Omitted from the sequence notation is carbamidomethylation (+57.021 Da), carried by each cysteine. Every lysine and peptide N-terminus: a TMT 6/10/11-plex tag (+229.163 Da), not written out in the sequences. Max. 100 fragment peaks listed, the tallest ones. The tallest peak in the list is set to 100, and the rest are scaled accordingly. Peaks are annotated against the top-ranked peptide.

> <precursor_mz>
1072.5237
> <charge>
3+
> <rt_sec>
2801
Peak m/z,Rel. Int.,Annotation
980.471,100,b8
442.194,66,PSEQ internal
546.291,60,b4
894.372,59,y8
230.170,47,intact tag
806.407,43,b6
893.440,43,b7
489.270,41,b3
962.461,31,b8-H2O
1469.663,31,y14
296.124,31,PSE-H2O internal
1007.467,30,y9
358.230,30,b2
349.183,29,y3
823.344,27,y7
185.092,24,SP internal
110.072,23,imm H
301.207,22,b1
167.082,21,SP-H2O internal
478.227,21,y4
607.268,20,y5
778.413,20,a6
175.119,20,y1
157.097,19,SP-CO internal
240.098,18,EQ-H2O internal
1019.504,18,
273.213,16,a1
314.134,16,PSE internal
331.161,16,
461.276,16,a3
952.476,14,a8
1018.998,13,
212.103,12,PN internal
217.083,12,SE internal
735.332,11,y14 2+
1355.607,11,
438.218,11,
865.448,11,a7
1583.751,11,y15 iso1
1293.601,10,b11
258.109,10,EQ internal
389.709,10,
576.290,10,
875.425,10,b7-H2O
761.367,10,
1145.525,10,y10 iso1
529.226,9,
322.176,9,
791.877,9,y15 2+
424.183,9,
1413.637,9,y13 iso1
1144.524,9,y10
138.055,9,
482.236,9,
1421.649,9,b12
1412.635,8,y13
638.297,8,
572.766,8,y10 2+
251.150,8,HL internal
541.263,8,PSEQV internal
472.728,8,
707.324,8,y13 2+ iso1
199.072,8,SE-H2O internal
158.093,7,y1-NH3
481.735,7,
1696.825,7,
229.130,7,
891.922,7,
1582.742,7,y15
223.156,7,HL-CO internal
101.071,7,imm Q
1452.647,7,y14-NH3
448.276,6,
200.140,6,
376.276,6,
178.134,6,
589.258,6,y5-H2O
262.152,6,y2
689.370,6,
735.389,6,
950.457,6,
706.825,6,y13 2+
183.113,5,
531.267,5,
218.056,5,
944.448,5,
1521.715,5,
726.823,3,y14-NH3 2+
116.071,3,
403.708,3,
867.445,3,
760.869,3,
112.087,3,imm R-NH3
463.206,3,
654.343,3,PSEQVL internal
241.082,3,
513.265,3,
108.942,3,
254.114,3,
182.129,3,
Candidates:
  AGMGPYSSPSEQVLLGGPNHLASEEESSR [0.99]
Chemical formula: C133[13C]4H216N37[15N]O49S
Intensity explained: 80%
Bond coverage: 21 of 28
Source protein: Obscurin (Obscn, A2AAJ9)
Residues: 8549-8577

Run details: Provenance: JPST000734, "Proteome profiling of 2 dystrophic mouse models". The sample originates from Mus musculus. Muscle cryosections lysed in SDS, filter-aided digestion with trypsin, TMT10plex labelling, IPG-IEF pH 3.7-4.9 peptide fractionation; nanoLC C18 with DMSO/formic acid gradient, Q Exactive data-dependent top-5 HCD. Sample details: strain: C57BL/6 background; material: tibialis anterior muscle; health: mixed: healthy and Duchenne muscular dystrophy models; time: 16 weeks of age; multiplexed genotypes: wild type, mdx, mdx52 (3 mice each); fraction: IEF fraction 49. Protein digestion was performed with trypsin. These are HCD spectra acquired on Q Exactive.